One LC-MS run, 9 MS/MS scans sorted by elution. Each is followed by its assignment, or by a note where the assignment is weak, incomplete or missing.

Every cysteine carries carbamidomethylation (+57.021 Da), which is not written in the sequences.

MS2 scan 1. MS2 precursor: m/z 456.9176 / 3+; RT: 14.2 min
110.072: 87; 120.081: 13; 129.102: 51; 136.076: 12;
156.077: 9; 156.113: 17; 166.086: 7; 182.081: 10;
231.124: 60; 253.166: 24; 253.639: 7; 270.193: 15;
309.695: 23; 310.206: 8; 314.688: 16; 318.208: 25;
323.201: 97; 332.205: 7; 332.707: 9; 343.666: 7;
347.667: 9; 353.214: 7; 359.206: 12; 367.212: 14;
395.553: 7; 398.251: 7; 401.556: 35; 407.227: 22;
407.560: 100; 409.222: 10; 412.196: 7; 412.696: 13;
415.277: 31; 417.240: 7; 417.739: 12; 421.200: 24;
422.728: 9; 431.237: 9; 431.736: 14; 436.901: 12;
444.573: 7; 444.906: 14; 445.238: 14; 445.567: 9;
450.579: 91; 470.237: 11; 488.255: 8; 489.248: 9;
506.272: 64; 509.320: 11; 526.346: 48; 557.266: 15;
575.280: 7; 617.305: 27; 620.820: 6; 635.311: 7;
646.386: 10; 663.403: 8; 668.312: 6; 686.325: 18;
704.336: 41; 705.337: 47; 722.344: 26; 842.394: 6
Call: KLKTNHIGHTGY - very low, 25%
Interpreted peaks: 110.072 is immonium H; 136.076 is immonium Y; 182.081 is y1+; 620.820 is y11++

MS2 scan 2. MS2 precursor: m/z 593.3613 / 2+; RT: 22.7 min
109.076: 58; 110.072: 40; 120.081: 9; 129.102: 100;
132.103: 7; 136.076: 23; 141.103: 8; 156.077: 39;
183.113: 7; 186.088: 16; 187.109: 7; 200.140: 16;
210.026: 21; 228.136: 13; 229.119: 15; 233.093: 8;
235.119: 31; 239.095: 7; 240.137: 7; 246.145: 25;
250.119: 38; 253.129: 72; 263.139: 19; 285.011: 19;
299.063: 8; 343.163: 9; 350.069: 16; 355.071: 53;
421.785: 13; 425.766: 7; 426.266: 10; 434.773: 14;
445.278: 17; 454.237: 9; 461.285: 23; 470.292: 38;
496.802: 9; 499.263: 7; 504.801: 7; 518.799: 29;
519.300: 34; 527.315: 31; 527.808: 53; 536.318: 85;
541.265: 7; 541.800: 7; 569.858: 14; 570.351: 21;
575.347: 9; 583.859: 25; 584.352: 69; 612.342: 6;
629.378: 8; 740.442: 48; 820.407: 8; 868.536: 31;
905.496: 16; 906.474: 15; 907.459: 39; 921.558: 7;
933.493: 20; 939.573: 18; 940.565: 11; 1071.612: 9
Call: INDRLKKANL via the M+1 peak - very high, 99%
Molecular formula: C51H93N17O15
Bonds covered: 9 of 9
Interpreted peaks: 132.103 is y1+; 186.088 is internal AN; 200.140 is a2+; 228.136 is b2+; 229.119 is y2-NH3+; 246.145 is y2+; 343.163 is b3+; 421.785 is y7++; 425.766 is b7-H2O++; 426.266 is b7-NH3++; 434.773 is b7++; 445.278 is y4+; 461.285 is b8-H2O++; 470.292 is b8++; 499.263 is b4+; 518.799 is b9-NH3++; 519.300 is b9-NH3++ isotope; 527.315 is b9++; 527.808 is y9-NH3++; 536.318 is y9++; 583.859 is p-H2O++; 584.352 is p-NH3++; 612.342 is b5+; 740.442 is b6+; 868.536 is b7+; 921.558 is b8-H2O+; 939.573 is b8+; 940.565 is y8-NH3+; 1071.612 is y9+

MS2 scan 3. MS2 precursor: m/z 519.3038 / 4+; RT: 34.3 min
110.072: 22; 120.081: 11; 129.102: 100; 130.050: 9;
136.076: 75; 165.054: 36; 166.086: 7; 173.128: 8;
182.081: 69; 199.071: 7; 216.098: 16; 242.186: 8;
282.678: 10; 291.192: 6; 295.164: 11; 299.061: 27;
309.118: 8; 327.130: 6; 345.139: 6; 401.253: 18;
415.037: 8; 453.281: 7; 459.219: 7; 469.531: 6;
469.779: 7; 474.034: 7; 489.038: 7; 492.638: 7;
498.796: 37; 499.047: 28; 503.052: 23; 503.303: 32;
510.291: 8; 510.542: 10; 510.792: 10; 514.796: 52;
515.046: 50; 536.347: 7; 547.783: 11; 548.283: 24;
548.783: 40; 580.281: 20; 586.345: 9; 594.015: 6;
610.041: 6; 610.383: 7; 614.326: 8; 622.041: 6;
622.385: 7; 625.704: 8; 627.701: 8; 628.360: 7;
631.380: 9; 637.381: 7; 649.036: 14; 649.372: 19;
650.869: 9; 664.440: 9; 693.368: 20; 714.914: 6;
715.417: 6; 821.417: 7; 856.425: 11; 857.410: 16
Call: KKQIM[Oxidation]KEIQEHKIKIY via the M+1 peak - very high, 99%
Molecular formula: C94H161N25O25S
Bonds covered: 10 of 15
Interpreted peaks: 110.072 is immonium H; 129.102 is b2++; 136.076 is immonium Y; 182.081 is y1+; 295.164 is y2+; 401.253 is y6++; 503.052 is p-CH4SO++++; 503.303 is p-CH4SO++++ isotope; 514.796 is p-NH3++++; 515.046 is p-NH3++++ isotope; 536.347 is y4+; 586.345 is y9++; 631.380 is b15+++; 649.036 is y15+++; 649.372 is y15+++ isotope; 650.869 is y10++; 664.440 is y5+; 714.914 is y11++; 715.417 is y11++ isotope

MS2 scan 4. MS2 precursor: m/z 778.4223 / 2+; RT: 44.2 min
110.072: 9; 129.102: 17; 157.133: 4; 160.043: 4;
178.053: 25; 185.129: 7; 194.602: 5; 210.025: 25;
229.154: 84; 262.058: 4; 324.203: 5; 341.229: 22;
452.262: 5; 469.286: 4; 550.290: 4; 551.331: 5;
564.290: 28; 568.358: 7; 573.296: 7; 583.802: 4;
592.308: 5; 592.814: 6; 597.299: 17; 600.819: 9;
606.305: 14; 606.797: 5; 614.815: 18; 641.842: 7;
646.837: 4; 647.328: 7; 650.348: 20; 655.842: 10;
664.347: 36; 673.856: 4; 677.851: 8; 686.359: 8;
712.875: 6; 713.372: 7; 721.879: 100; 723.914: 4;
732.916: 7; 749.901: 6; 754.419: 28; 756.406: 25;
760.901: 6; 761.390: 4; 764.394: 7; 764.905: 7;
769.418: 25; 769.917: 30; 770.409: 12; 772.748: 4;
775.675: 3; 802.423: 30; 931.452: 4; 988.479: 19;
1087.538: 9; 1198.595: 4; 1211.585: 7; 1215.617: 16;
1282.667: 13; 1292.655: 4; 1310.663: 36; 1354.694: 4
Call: IARQVGEGCRTVPL - very high, 99%
Molecular formula: C65H114N22O20S
Bonds covered: 10 of 13
Peptide ends: one end was not made by the enzyme
Interpreted peaks: 157.133 is a2+; 185.129 is b2+; 229.154 is y2+; 324.203 is b3-NH3+; 341.229 is b3+; 452.262 is b4-NH3+; 469.286 is b4+; 551.331 is b5-NH3+; 564.290 is b10++; 568.358 is b5+; 606.305 is b11-NH3++; 614.815 is b11++; 655.842 is b12-NH3++; 664.347 is b12++; 677.851 is y12-NH3++; 686.359 is y12++; 712.875 is b13++; 713.372 is y13-NH3++; 721.879 is y13++; 754.419 is b7+; 769.418 is p-H2O++; 769.917 is p-NH3++; 802.423 is y7+; 988.479 is y9+; 1198.595 is y11-NH3+; 1211.585 is b11-NH3+; 1215.617 is y11+; 1310.663 is b12-NH3+; 1354.694 is y12-NH3+

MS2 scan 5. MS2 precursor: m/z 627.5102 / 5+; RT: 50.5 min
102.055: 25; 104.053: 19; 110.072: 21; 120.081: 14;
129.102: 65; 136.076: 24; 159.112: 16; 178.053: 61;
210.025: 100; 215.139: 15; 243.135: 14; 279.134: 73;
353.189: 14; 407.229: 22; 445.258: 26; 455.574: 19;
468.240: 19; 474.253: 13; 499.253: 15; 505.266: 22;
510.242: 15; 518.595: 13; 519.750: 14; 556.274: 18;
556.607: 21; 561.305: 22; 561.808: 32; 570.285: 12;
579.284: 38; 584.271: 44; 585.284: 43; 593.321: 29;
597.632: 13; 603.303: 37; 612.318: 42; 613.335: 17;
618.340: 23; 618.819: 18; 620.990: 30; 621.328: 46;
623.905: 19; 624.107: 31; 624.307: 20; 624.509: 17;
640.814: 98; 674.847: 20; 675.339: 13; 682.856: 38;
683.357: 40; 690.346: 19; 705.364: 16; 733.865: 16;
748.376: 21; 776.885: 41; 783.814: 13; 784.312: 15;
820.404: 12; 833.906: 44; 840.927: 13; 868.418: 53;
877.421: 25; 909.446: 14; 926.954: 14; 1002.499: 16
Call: SRHELKNRDVEMGNSVIEENEMKKPY via the M+1 peak - very high, 99%
Molecular formula: C131H214N40O45S2
Bonds covered: 13 of 25
Interpreted peaks: 102.055 is immonium E; 104.053 is immonium M; 110.072 is immonium H; 136.076 is immonium Y; 215.139 is internal EL-CO; 243.135 is internal EL; 279.134 is y2+; 407.229 is y3+; 455.574 is b11+++; 499.253 is b12+++; 510.242 is b4+; 519.750 is y8++; 556.274 is b14+++; 556.607 is b14+++ isotope; 584.271 is y9++; 585.284 is b15+++; 618.340 is b10++; 623.905 is p-NH3^5; 624.107 is p-NH3^5 isotope; 624.307 is p-NH3^5 2nd isotope; 624.509 is p-NH3^5 3rd isotope; 640.814 is y10++; 682.856 is b11++; 683.357 is b11++ isotope; 690.346 is y11++; 733.865 is y12++; 748.376 is b12++; 776.885 is b13++; 833.906 is b14++; 868.418 is b15-H2O++; 877.421 is b15++; 909.446 is y7+; 926.954 is b16++

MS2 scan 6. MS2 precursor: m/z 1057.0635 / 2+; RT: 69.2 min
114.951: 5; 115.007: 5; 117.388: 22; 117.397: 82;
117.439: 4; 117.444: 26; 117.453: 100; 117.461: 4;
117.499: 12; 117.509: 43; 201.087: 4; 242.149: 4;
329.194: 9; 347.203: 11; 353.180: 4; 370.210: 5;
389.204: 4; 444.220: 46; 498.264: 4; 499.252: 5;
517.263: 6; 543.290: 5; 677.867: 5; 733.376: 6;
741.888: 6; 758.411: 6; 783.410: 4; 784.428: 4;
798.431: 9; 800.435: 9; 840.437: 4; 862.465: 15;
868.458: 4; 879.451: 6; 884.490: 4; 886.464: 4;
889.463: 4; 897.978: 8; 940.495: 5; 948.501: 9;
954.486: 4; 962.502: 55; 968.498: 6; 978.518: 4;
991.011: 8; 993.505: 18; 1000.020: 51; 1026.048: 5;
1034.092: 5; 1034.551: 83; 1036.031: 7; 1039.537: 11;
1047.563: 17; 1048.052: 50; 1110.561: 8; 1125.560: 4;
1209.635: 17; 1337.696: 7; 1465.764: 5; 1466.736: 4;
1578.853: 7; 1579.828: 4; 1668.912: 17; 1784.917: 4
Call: TARDVTRGQAAVQQLQAEGL via the M+1 peak - very high, 99%
Molecular formula: C87H150N30O31
Bonds covered: 12 of 19
Interpreted peaks: 242.149 is internal AAV; 329.194 is b3+; 370.210 is internal QQL; 389.204 is y4+; 444.220 is b4+; 498.264 is internal QQLQ; 499.252 is y5-H2O+; 517.263 is y5+; 543.290 is b5+; 677.867 is b13++; 733.376 is b14-NH3++; 741.888 is b14++; 758.411 is y7+; 783.410 is b7-NH3+; 798.431 is b15++; 800.435 is b7+; 840.437 is b8-NH3+; 862.465 is b16++; 868.458 is y8-H2O+; 886.464 is y8+; 889.463 is b17-NH3++; 897.978 is b17++; 962.502 is b18++; 968.498 is b9-NH3+; 991.011 is b19++; 1039.537 is b10-NH3+; 1047.563 is p-H2O++; 1048.052 is p-NH3++; 1110.561 is b11-NH3+; 1209.635 is b12-NH3+; 1337.696 is b13-NH3+; 1465.764 is b14-NH3+; 1578.853 is b15-NH3+; 1668.912 is y16+

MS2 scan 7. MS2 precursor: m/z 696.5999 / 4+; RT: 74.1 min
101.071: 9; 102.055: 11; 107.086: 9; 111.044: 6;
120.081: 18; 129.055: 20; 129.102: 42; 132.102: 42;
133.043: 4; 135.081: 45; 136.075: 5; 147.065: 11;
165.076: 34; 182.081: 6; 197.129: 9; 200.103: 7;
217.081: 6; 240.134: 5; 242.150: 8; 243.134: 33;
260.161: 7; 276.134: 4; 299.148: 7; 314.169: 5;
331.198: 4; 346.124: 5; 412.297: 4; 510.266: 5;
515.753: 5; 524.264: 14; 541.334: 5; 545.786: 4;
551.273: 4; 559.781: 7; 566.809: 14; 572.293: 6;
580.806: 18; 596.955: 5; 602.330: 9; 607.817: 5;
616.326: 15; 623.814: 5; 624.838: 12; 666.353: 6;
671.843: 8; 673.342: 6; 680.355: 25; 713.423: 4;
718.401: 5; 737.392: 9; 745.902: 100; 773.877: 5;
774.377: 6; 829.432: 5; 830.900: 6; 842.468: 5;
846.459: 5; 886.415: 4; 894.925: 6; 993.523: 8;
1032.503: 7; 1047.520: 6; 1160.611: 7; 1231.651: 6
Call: KVALETAEKCSQSNNQFQKISEEL via the M+2 peak - high, 90%
Molecular formula: C117H193N33O43S
Bonds covered: 11 of 23
Interpreted peaks: 101.071 is immonium Q; 102.055 is immonium E; 120.081 is immonium F; 132.102 is y1+; 133.043 is immonium C(cam); 243.134 is y2-H2O+; 314.169 is internal ALE; 346.124 is internal SEE; 412.297 is b4+; 541.334 is b5+; 572.293 is y5-H2O+; 596.955 is b16+++; 673.342 is b12++; 713.423 is b7+; 718.401 is y6+; 773.877 is b14++; 774.377 is y13-NH3++; 829.432 is y7-NH3+; 830.900 is b15++; 842.468 is b8+; 846.459 is y7+; 886.415 is b16-NH3++; 894.925 is b16++; 993.523 is y8+; 1032.503 is b18++

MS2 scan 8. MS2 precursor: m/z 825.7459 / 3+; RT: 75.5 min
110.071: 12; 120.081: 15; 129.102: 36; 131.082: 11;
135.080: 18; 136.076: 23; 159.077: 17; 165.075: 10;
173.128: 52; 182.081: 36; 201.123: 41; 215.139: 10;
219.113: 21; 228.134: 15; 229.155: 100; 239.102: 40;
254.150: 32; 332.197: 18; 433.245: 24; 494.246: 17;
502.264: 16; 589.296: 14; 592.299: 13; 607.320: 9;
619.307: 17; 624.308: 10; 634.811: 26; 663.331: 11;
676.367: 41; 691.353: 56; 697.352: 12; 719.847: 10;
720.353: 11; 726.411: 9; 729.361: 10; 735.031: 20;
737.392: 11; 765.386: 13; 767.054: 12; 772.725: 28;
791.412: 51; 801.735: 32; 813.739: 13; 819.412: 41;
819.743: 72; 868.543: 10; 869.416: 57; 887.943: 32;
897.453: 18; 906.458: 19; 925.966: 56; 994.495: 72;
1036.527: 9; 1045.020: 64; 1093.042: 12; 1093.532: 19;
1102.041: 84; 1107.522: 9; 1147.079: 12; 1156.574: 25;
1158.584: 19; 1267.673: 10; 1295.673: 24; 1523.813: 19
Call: ASINTHLGIEQSRRDDLESLGY via the M+1 peak - high, 90%
Molecular formula: C104H168N32O38
Bonds covered: 11 of 21
Interpreted peaks: 110.071 is immonium H; 131.082 is a2+; 136.076 is immonium Y; 159.077 is b2+; 173.128 is internal SI-CO; 182.081 is y1+; 201.123 is internal SI; 228.134 is internal IN; 239.102 is y2+; 254.150 is b3-H2O+; 624.308 is b6+; 663.331 is y6-H2O+; 719.847 is y12++; 720.353 is y12++ isotope; 735.031 is y19+++; 737.392 is b7+; 772.725 is y20+++; 801.735 is y21+++; 819.412 is p-H2O+++; 819.743 is p-NH3+++; 869.416 is y15++; 897.453 is b16++; 925.966 is y16++; 994.495 is y17++; 1036.527 is b10+; 1045.020 is y18++; 1093.042 is y19-H2O++; 1093.532 is y19-NH3++; 1102.041 is y19++; 1147.079 is b21++; 1158.584 is y20++

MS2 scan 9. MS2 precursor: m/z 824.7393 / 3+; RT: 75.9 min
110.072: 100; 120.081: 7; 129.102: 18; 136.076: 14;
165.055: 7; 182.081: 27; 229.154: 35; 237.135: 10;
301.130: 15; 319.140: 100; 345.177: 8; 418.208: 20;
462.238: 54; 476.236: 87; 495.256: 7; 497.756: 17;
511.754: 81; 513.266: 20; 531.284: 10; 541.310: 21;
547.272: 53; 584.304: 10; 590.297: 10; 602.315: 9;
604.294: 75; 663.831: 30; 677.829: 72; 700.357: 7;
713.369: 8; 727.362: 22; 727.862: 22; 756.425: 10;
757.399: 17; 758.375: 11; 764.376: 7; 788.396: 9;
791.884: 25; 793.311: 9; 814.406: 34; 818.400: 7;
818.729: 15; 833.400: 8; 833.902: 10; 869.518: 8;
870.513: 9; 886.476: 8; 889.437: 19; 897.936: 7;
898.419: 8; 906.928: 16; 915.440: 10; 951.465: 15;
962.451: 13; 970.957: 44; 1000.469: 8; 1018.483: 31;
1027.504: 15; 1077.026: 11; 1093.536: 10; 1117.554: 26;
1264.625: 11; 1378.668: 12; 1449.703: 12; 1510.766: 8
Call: VRGIDSEGHAANFVETEQIVHY via the M+1 peak - very high, 99%
Molecular formula: C108H163N31O36
Bonds covered: 15 of 21
Interpreted peaks: 110.072 is immonium H; 120.081 is b2-NH3++; 136.076 is immonium Y; 182.081 is y1+; 237.135 is internal VH; 301.130 is y2-H2O+; 319.140 is y2+; 418.208 is y3+; 476.236 is b9++; 511.754 is b10++; 541.310 is b5+; 547.272 is b11++; 604.294 is b12++; 677.829 is b13++; 727.362 is b14++; 727.862 is b14++ isotope; 788.396 is y6+; 791.884 is b15++; 814.406 is b8+; 818.400 is p-H2O+++; 818.729 is p-NH3+++; 833.400 is b16-H2O++; 833.902 is b16-NH3++; 889.437 is y7+; 898.419 is b17-NH3++; 906.928 is b17++; 951.465 is b9+; 962.451 is b18-NH3++; 970.957 is b18++; 1000.469 is y8-H2O+; 1018.483 is y8+; 1027.504 is b19++; 1077.026 is b20++; 1093.536 is b11+; 1117.554 is y9+; 1264.625 is y10+; 1378.668 is y11+; 1449.703 is y12+

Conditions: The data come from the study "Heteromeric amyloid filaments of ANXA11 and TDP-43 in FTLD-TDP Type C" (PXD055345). The sample was taken from Homo sapiens. Sample details: material: prefrontal cortex, sarkosyl-insoluble filament extract; clinical group: FTLD-TDP type C; extract: sarkosyl-insoluble, chymotrypsin digest; fraction: 3. For digestion, chymotrypsin was used. Instrument = Q Exactive Plus; fragmentation = HCD.